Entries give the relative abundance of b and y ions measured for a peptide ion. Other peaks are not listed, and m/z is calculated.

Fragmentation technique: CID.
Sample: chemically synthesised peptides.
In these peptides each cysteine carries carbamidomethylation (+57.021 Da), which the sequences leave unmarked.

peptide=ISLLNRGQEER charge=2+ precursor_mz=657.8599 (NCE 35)
- 201.123 [23] b2
- 304.162 [637] y2
- 314.207 [41] b3
- 349.221 [5] b6²⁺
- 377.732 [2] b7²⁺
- 387.696 [22] y6²⁺
- 427.292 [26] b4
- 433.204 [31] y3
- 444.718 [20] y7²⁺
- 501.260 [52] y8²⁺
- 506.283 [13] b9²⁺
- 541.334 [21] b5
- 557.802 [41] y9²⁺
- 561.263 [28] y4
- 570.804 [9] b10²⁺
- 601.318 [69] y10²⁺
- 618.284 [321] y5
- 697.436 [120] b6
- 754.457 [32] b7
- 774.385 [17] y6
- 882.516 [132] b8
- 888.428 [9] y7
- 1001.512 [3] y8
- 1011.558 [999] b9
- 1114.596 [2] y9
- 1140.601 [376] b10

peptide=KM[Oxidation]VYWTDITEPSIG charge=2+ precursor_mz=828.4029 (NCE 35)
- 276.138 [9] b2
- 276.155 [9] y3
- 373.208 [457] y4
- 375.206 [16] b3
- 502.251 [31] y5
- 527.257 [7] b8²⁺
- 538.269 [41] b4
- 577.781 [8] b9²⁺
- 603.298 [41] y6
- 642.302 [31] b10²⁺
- 690.829 [24] b11²⁺
- 716.383 [48] y7
- 724.349 [99] b5
- 734.345 [81] b12²⁺
- 790.887 [414] b13²⁺
- 825.396 [1] b6
- 831.409 [1] y8
- 932.457 [44] y9
- 940.423 [55] b7
- 1053.507 [190] b8
- 1118.536 [42] y10
- 1154.555 [111] b9
- 1281.600 [21] y11
- 1283.598 [999] b10
- 1380.650 [4] b11
- 1380.668 [4] y12
- 1467.682 [14] b12
- 1527.704 [1] y13

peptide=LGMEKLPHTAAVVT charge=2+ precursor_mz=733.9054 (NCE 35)
- 219.134 [3] y2
- 302.153 [12] b3
- 318.202 [10] y3
- 385.217 [2] b7²⁺
- 389.239 [8] y4
- 398.222 [2] y8²⁺
- 431.196 [43] b4
- 460.277 [10] y5
- 504.271 [14] b9²⁺
- 518.811 [14] y10²⁺
- 539.789 [79] b10²⁺
- 559.291 [58] b5
- 561.324 [24] y6
- 575.308 [380] b11²⁺
- 583.332 [9] y11²⁺
- 624.842 [866] b12²⁺
- 648.853 [16] y12²⁺
- 672.375 [168] b6
- 674.376 [999] b13²⁺
- 677.363 [23] y13²⁺
- 698.383 [21] y7
- 769.428 [6] b7
- 795.436 [101] y8
- 906.487 [44] b8
- 908.520 [50] y9
- 1007.534 [29] b9
- 1036.615 [31] y10
- 1078.571 [37] b10
- 1149.609 [29] b11
- 1165.658 [11] y11
- 1248.677 [25] b12
- 1296.698 [1] y12
- 1347.745 [1] b13
- 1353.719 [1] y13

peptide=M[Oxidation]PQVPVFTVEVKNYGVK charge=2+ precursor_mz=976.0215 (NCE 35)
- 303.203 [14] y3
- 373.154 [73] b3
- 466.266 [18] y4
- 472.222 [193] b4
- 518.295 [17] y9²⁺
- 568.819 [23] y10²⁺
- 569.275 [23] b5
- 580.309 [51] y5
- 642.353 [42] y11²⁺
- 668.344 [43] b6
- 686.371 [28] b12²⁺
- 708.404 [75] y6
- 740.414 [184] y13²⁺
- 743.392 [27] b13²⁺
- 789.948 [128] y14²⁺
- 807.472 [75] y7
- 815.412 [61] b7
- 824.924 [100] b14²⁺
- 853.977 [216] y15²⁺
- 902.504 [176] y16²⁺
- 916.460 [78] b8
- 936.515 [220] y8
- 1015.528 [49] b9
- 1035.583 [33] y9
- 1136.631 [75] y10
- 1144.571 [24] b10
- 1243.639 [37] b11
- 1283.699 [105] y11
- 1371.734 [6] b12
- 1382.768 [35] y12
- 1479.821 [999] y13
- 1578.889 [115] y14
- 1648.840 [28] b14
- 1705.862 [10] b15
- 1706.948 [28] y15
- 1804.000 [4] y16
- 1804.930 [17] b16

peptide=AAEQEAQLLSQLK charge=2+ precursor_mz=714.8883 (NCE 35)
- 260.197 [70] y2
- 272.124 [17] b3
- 351.231 [1] y6²⁺
- 388.255 [84] y3
- 400.183 [28] b4
- 415.261 [2] y7²⁺
- 450.779 [1] y8²⁺
- 475.287 [999] y4
- 515.301 [3] y9²⁺
- 529.225 [101] b5
- 579.330 [75] y10²⁺
- 588.372 [271] y5
- 600.262 [91] b6
- 643.851 [99] y11²⁺
- 679.370 [18] y12²⁺
- 701.456 [191] y6
- 728.321 [59] b7
- 829.514 [203] y7
- 841.405 [194] b8
- 900.551 [269] y8
- 954.489 [693] b9
- 1029.594 [144] y9
- 1041.521 [108] b10
- 1157.652 [61] y10
- 1169.580 [92] b11
- 1282.664 [249] b12
- 1286.695 [9] y11
- 1357.732 [1] y12

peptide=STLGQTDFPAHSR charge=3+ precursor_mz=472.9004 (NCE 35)
- 175.119 [2] y1
- 189.087 [79] b2
- 200.109 [3] y3²⁺
- 235.627 [4] y4²⁺
- 262.151 [9] y2
- 284.154 [160] y5²⁺
- 302.171 [12] b3
- 357.688 [290] y6²⁺
- 359.193 [15] b4
- 399.210 [15] y3
- 415.201 [35] y7²⁺
- 465.725 [61] y8²⁺
- 470.247 [3] y4
- 487.251 [7] b5
- 529.754 [60] y9²⁺
- 558.265 [367] y10²⁺
- 567.300 [48] y5
- 578.275 [5] b11²⁺
- 588.299 [10] b6
- 614.807 [999] y11²⁺
- 621.791 [1] b12²⁺
- 665.331 [13] y12²⁺
- 703.326 [37] b7
- 714.368 [12] y6
- 829.395 [4] y7
- 850.394 [2] b8
- 930.443 [3] y8
- 1058.501 [1] y9

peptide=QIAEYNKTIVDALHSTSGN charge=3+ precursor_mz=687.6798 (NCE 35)
- 242.150 [52] b2
- 277.114 [149] y3
- 313.187 [40] b3
- 358.172 [26] y7²⁺
- 378.162 [23] y4
- 424.219 [75] b7²⁺
- 442.230 [78] b4
- 451.204 [71] y9²⁺
- 465.194 [128] y5
- 474.743 [43] b8²⁺
- 500.738 [126] y10²⁺
- 531.285 [82] b9²⁺
- 557.280 [94] y11²⁺
- 580.819 [125] b10²⁺
- 602.253 [208] y6
- 605.293 [61] b5
- 638.333 [166] b11²⁺
- 671.852 [73] y13²⁺
- 673.851 [109] b12²⁺
- 715.337 [225] y7
- 719.336 [99] b6
- 728.873 [71] y14²⁺
- 730.393 [68] b13²⁺
- 786.374 [233] y8
- 798.923 [97] b14²⁺
- 810.405 [218] y15²⁺
- 842.439 [52] b15²⁺
- 847.431 [23] b7
- 874.926 [116] y16²⁺
- 892.963 [622] b16²⁺
- 901.401 [558] y9
- 910.445 [999] y17²⁺
- 948.479 [98] b8
- 966.987 [47] y18²⁺
- 1000.469 [392] y10
- 1061.563 [61] b9
- 1113.553 [65] y11
- 1160.631 [14] b10
- 1214.601 [19] y12
- 1275.658 [9] b11
- 1342.696 [1] y13
- 1346.695 [3] b12
- 1459.779 [2] b13

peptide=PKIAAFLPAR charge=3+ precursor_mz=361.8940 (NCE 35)
- 113.581 [1] b2²⁺
- 123.582 [1] y2²⁺
- 205.642 [1] b4²⁺
- 343.209 [999] y3
- 371.237 [657] b7²⁺
- 373.221 [2] y7²⁺
- 410.276 [15] b4
- 419.763 [5] b8²⁺
- 429.763 [12] y8²⁺
- 455.281 [4] b9²⁺
- 456.293 [139] y4
- 481.313 [58] b5
- 493.811 [9] y9²⁺
- 603.361 [17] y5
- 628.382 [153] b6
- 674.398 [2] y6
- 741.466 [108] b7
- 745.436 [1] y7
- 858.520 [1] y8

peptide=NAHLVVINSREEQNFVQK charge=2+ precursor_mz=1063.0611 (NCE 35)
- 323.146 [112] b3
- 374.240 [103] y3
- 436.230 [265] b4
- 521.308 [128] y4
- 535.299 [363] b5
- 589.302 [41] y9²⁺
- 617.339 [119] b11²⁺
- 634.367 [483] b6
- 635.351 [227] y5
- 681.860 [38] b12²⁺
- 745.889 [133] b13²⁺
- 746.381 [147] y12²⁺
- 747.451 [238] b7
- 763.410 [156] y6
- 795.915 [7] y13²⁺
- 802.911 [443] b14²⁺
- 845.450 [98] y14²⁺
- 861.494 [146] b8
- 876.445 [999] b15²⁺
- 892.452 [208] y7
- 901.992 [338] y15²⁺
- 925.979 [837] b16²⁺
- 948.526 [121] b9
- 970.521 [818] y16²⁺
- 990.008 [774] b17²⁺
- 1006.040 [190] y17²⁺
- 1104.627 [202] b10
- 1177.596 [130] y9
- 1233.670 [231] b11
- 1264.628 [222] y10
- 1362.712 [546] b12
- 1378.671 [589] y11
- 1490.771 [372] b13
- 1491.755 [622] y12
- 1590.823 [675] y13
- 1604.814 [241] b14
- 1689.892 [383] y14
- 1751.882 [408] b15
- 1802.976 [199] y15
- 1850.951 [605] b16
- 1940.035 [5] y16
- 1979.009 [16] b17